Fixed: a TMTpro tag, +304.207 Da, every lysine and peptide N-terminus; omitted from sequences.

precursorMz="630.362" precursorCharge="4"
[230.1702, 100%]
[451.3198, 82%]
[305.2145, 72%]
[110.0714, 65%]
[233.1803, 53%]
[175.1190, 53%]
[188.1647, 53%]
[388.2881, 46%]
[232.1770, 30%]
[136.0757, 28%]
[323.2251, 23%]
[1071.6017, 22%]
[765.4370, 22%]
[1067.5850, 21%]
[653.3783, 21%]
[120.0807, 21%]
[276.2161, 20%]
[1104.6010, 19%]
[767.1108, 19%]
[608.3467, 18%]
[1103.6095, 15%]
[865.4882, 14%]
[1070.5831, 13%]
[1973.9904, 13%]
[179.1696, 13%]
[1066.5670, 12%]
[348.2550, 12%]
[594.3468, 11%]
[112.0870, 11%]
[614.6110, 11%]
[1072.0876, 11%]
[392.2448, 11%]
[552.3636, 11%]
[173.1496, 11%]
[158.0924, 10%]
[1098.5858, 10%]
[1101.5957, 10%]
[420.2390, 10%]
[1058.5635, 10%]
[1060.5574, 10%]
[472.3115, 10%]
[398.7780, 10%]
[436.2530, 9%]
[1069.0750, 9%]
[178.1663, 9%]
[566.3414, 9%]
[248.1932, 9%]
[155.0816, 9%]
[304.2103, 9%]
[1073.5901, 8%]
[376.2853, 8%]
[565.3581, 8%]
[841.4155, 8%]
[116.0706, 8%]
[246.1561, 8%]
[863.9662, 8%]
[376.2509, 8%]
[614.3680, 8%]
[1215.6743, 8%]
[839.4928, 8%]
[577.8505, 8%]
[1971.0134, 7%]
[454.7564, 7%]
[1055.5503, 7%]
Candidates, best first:
#1 SKFEDM[Oxidation]AKSDK - 0.90
Mods: oxidation on M6; Molecular formula: C86[13C]28H188N18[15N]8O33S; Theoretical neutral mass: 2517.4255 Da; Matched intensity: 20%; Bonds covered: 5 of 10; Observed mass: 2517.419 Da; Order taken from the database: K2-D5, M6-K8
Peaks accounted for:
451.3198: y1
566.3414: y2
653.3783: y3
392.2448: b1
1215.6743: b5
608.3467: b5(2+)
120.0807: immonium F
305.2145: intact tag

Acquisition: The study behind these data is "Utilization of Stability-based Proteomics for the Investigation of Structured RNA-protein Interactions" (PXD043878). Sample from Homo sapiens. Experimental condition: strain: LNCaP; material: nuclear lysate. Digest: trypsin. Instrument: Orbitrap Exploris 480 (fragmentation by HCD).